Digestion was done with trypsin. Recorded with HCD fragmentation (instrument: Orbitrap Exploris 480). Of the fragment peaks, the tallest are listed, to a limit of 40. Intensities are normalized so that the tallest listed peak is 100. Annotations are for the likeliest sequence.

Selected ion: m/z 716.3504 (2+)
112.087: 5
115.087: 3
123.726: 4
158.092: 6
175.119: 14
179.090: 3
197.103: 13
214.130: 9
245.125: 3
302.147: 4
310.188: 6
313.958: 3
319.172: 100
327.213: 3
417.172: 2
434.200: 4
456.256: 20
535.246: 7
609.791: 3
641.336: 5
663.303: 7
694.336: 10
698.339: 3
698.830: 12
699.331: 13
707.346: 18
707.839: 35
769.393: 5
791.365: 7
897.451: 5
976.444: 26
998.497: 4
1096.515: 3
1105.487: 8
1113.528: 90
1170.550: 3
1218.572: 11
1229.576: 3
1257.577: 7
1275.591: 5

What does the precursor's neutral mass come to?
1430.686 Da; that is (m/z − 1.00728) times 2.

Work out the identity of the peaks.
mz,ion
175.119,y1 +R
319.172,y3 +GS
434.200,y4 +D
535.246,y5 +T
663.303,y6 +Q
791.365,y7 +Q
976.444,y9 +GQ
1105.487,y10 +E
1218.572,y11 +L
609.791,y11++
214.130,b2 +GR
327.213,b3 +L
456.256,b4 +E
641.336,b6 +GQ
769.393,b7 +Q
897.451,b8 +Q
998.497,b9 +T
1113.528,b10 +D
1170.550,b11 +G
1257.577,b12 +S
158.092,y1-NH3
245.125,y2-NH3
302.147,y3-NH3
417.172,y4-NH3
197.103,b2-NH3
310.188,b3-NH3
707.346,p-H2O++
707.839,p-NH3++
112.087,immonium R-NH3

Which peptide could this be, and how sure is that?
GRLEGQQQTDGSR, 99%

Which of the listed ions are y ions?
y1, y3, y4, y5, y6, y7, y9, y10 and y11.

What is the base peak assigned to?
m/z 319.172 is labelled y3, which refers to the last 3 residues (GSR), charge 1+.

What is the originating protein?
NAD(P)H dehydrogenase (quinone) (C0Q91_21220, A0AB37X948, Streptomyces albidoflavus), residues 126 to 138; number of other genes with the same peptide: 1.